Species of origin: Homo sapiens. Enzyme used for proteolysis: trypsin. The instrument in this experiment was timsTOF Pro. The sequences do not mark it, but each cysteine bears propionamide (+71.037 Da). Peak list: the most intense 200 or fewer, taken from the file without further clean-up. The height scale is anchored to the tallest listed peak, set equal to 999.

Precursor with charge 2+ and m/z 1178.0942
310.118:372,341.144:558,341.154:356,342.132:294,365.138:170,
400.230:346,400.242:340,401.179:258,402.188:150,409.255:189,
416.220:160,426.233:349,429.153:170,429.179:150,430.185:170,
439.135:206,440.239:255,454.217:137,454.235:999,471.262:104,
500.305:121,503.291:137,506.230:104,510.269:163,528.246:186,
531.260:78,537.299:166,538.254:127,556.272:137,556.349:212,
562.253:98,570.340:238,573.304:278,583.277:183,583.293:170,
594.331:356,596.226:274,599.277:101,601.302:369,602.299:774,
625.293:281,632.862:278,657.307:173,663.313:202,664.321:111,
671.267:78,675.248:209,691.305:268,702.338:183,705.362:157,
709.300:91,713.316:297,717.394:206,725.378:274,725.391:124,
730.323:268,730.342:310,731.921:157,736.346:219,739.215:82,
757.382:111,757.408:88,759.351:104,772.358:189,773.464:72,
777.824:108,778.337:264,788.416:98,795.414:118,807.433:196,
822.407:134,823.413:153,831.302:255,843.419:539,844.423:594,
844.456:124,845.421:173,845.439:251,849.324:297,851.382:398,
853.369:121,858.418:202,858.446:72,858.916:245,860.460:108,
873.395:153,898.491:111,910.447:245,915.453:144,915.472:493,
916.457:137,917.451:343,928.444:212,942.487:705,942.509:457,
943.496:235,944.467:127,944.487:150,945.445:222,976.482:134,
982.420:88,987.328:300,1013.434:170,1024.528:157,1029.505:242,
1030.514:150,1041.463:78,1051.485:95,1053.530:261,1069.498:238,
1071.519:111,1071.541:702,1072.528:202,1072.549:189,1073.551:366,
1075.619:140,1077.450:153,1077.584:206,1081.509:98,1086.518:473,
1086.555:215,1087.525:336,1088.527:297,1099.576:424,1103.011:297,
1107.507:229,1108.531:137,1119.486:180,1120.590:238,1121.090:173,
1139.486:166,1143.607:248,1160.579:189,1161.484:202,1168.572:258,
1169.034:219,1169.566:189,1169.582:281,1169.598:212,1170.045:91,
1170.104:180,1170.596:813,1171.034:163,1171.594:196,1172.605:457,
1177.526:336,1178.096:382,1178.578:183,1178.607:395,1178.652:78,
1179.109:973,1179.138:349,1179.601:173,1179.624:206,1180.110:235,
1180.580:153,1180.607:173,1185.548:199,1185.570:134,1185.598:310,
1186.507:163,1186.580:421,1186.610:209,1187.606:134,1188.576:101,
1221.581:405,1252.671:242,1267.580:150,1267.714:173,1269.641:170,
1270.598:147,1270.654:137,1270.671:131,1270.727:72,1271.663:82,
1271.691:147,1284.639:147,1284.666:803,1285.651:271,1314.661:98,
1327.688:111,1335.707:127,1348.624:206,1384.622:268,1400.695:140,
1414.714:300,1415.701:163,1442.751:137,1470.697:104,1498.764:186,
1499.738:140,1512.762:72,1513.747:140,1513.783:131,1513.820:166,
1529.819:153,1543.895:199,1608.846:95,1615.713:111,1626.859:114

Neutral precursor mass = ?
Subtract 1.00728 from the m/z and multiply the result by 2: 2354.174 Da.

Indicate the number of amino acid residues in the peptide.
Its length is 22 residues.

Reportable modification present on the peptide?
None to report.

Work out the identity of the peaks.
y4: 537.299
y5 +G: 594.331
y6 +Y: 757.382
y7 +T: 858.446
y8 +G: 915.472
y9 +N: 1029.505
y10 +G: 1086.518
y11 +V: 1185.598
y12 +V: 1284.666
y14 +VE: 1512.762
y21++: 1120.590
b4: 341.144
b5 +I: 454.235
b6 +F: 601.302
b7 +E: 730.342
b8 +L: 843.419
b9 +V: 942.487
b10 +E: 1071.541
b11 +V: 1170.596
y10-NH3: 1069.498
y11-NH3: 1168.572
y15-NH3: 1608.846
b6-H2O: 583.293
b10-H2O: 1053.530
a5: 426.233
a6: 573.304
precursor-NH3++: 1169.582
precursor++: 1178.096
int. IFEL: 503.291
b9 iso1: 943.496
y9 iso1: 1030.514
b10 iso1: 1072.549
y10 iso1: 1087.525
y10 iso2: 1088.527
y21++ iso1: 1121.090
y11-NH3 iso1: 1169.566
b11 iso1: 1171.594
precursor++ iso1: 1178.607
precursor++ iso2: 1179.109
precursor++ iso3: 1179.601
y11 iso1: 1186.610
y11 iso2: 1187.606

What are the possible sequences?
{"DPAGIFELVEVVGNGTYGQVYK": 0.99}